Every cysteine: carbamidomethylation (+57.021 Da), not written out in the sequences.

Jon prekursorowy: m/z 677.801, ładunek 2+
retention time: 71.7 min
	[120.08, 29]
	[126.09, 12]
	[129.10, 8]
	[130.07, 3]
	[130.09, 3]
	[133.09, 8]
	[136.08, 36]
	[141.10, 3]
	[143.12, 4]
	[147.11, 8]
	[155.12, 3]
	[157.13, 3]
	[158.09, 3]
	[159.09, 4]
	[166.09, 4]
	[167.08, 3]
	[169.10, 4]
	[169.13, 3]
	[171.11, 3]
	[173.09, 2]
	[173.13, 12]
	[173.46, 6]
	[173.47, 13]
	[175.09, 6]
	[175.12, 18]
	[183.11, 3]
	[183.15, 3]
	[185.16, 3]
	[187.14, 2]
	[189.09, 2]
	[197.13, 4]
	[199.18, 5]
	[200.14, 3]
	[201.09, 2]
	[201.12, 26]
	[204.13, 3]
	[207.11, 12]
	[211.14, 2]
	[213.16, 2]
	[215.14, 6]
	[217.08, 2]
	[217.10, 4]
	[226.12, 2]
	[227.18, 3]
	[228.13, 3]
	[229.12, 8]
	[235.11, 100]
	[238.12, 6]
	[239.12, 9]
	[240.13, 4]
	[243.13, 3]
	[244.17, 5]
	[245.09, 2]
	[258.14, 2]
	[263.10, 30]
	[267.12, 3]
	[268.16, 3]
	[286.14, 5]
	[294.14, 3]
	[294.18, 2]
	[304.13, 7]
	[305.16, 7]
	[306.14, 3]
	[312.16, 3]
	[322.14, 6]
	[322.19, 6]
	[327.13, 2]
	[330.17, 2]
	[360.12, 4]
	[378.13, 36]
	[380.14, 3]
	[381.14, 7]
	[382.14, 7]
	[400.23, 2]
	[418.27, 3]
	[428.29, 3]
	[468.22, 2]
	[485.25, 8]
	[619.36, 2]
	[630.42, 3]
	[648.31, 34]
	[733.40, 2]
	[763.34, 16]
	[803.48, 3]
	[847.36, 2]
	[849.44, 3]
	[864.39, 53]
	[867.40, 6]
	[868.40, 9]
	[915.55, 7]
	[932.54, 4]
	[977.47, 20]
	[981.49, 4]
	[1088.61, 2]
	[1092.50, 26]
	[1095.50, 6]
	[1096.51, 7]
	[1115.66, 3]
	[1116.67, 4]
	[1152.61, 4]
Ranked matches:
#1 DFDITDYYFR [0.99]
Modified residues: none; Chemical formula: C64H83N13O20; Calculated monoisotopic mass: 1353.5877 Da; Intensity explained: 61%; Cleavages seen: 8 of 9; Precursor neutral mass: 1353.587 Da; Stretches of unproven order: D1-F2
Peak assignments:
mz,ion
120.08,imm. F
136.08,imm. Y
158.09,y1-NH3
175.12,y1
187.14,IT-CO internal
189.09,TD-CO internal
197.13,IT-H2O internal
201.12,DI-CO internal
215.14,IT internal
217.08,TD internal
229.12,DI internal
235.11,a2
245.09,b2-H2O
263.10,b2
305.16,y2-NH3
312.16,DIT-H2O internal
322.19,y2
327.13,YY internal
330.17,DIT internal
360.12,b3-H2O
378.13,b3
380.14,TDY internal
468.22,y3-NH3
485.25,y3
648.31,y4
763.34,y5
847.36,y6-NH3
864.39,y6
977.47,y7
1092.50,y8

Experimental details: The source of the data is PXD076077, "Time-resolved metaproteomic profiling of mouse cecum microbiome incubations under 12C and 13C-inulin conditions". Protease used: trypsin. MS/MS on Orbitrap Fusion, fragmentation by HCD.